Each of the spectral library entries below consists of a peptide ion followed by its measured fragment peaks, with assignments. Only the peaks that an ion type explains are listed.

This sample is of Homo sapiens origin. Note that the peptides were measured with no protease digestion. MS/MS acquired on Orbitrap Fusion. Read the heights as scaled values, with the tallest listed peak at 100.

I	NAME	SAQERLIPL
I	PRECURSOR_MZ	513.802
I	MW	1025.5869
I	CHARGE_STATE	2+
m/z, INTENSITY, label
101.070, 2, immonium Q
131.081, 6, a2
159.077, 3, b2
229.155, 80, y2
286.643, 1, b5++
287.135, 2, b3
414.210, 3, int QER
527.295, 2, int QERL
544.284, 2, a5
555.254, 2, b5-NH3
572.279, 44, b5
611.424, 2, y5
657.369, 32, a6
668.338, 4, b6-NH3
685.363, 53, b6
740.464, 5, y6
770.452, 100, a7
798.448, 69, b7
850.514, 1, y7-H2O
851.498, 2, y7-NH3
868.527, 14, y7
//
Probability: 0.99